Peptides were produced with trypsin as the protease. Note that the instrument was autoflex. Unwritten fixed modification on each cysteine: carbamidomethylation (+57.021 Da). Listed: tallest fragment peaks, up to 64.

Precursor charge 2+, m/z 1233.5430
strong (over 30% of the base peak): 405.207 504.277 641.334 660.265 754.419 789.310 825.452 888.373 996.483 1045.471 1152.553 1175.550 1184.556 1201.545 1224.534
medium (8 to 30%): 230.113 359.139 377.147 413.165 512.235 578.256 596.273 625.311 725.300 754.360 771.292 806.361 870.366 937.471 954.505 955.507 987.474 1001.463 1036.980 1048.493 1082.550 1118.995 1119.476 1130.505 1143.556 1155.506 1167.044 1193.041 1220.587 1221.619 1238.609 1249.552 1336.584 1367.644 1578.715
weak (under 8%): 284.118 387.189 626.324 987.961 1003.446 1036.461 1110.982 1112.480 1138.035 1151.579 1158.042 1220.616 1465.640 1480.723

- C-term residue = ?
  Arginine (R)

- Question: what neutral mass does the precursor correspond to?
  2465.071 Da, where the mass equals 2 times (m/z − 1.00728).

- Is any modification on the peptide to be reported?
  Yes, the peptide is modified: oxidation on M4 and phosphorylation on S13.

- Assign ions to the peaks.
  230.113,b3+
359.139,b4-H2O+
377.147,b4+
405.207,y3+
413.165,internal PGEE
504.277,y4+
512.235,internal PGEEV
641.334,y5+
660.265,b7+
754.419,y6+
771.292,b8-H2O+
789.310,b8+
825.452,y7+
870.366,b9-H2O+
888.373,b9+
937.471,y8-NH3+
954.505,y8+
955.507,y8+ iso1
996.483,y18-H3PO4++
1001.463,b10+
1036.461,y18-H2O++
1045.471,y18++
1082.550,y9+
1112.480,b11-H2O+
1118.995,y19++
1130.505,b11+
1151.579,y10-H3PO4+
1184.556,parent-H3PO4++
1201.545,parent-CH4SO++
1224.534,parent-H2O++
1238.609,y11-H3PO4+
1249.552,y10+
1336.584,y11+
1367.644,y12-H3PO4+
1465.640,y12+
1480.723,y13-H3PO4+
1578.715,y13+

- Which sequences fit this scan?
  * GTAM[+15.9949]PGEEVLESS[+79.9663]QEALHVTER | 95%